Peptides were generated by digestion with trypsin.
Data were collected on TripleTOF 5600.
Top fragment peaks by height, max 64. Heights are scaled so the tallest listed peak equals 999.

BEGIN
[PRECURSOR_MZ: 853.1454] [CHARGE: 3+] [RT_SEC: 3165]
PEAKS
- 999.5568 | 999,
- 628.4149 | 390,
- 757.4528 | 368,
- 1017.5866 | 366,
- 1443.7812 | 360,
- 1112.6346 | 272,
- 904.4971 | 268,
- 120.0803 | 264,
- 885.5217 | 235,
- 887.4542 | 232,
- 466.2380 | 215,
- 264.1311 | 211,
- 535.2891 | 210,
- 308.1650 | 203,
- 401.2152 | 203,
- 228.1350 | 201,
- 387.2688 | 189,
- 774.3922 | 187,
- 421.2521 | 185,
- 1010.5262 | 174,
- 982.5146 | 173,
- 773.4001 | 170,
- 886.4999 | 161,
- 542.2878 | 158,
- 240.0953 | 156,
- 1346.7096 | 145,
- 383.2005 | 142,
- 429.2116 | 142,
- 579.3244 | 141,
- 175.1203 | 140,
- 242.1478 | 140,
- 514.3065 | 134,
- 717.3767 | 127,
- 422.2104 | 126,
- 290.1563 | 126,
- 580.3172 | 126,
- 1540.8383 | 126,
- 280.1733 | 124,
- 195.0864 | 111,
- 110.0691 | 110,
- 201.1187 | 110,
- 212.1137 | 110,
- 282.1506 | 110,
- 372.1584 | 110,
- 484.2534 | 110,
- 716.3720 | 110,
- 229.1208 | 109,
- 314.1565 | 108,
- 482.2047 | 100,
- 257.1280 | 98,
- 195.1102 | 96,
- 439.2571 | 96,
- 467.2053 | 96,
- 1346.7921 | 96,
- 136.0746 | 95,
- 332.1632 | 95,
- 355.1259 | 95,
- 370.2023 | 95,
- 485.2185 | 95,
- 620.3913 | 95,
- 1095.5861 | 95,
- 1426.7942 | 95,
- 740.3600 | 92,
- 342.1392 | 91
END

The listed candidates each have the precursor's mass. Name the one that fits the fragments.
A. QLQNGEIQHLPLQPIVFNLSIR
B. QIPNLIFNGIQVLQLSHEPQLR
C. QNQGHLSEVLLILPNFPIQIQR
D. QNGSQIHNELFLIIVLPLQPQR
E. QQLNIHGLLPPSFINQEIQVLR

E
Totals of matched b and y ions: 4 for A, 2 for B, 2 for C, 1 for D and 14 for E.

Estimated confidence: confident, 99%
Fragment ions: 999.5568 [y8] | 628.4149 [y5] | 757.4528 [y6] | 1017.5866 [b9] | 1443.7812 [y12] | 1112.6346 [y9] | 904.4971 [b8] | 120.0803 [immonium F] | 885.5217 [y7] | 466.2380 [b4-H2O] | 228.1350 [internal LN] | 387.2688 [y3] | 774.3922 [b7-NH3] | 421.2521 [internal IHGL] | 982.5146 [y8-NH3] | 773.4001 [b7-H2O] | 886.4999 [b8-H2O] | 240.0953 [b2-NH3] | 429.2116 [internal PPSF] | 579.3244 [b5-H2O] | 175.1203 [y1] | 242.1478 [internal QL] | 717.3767 [b6-NH3] | 422.2104 [internal NIHG] | 580.3172 [b5-NH3] | 1540.8383 [y13] | 195.0864 [internal HG] | 110.0691 [immonium H] | 484.2534 [b4] | 716.3720 [b6-H2O] | 257.1280 [b2] | 195.1102 [internal PP] | 370.2023 [b3] | 1426.7942 [y12-NH3]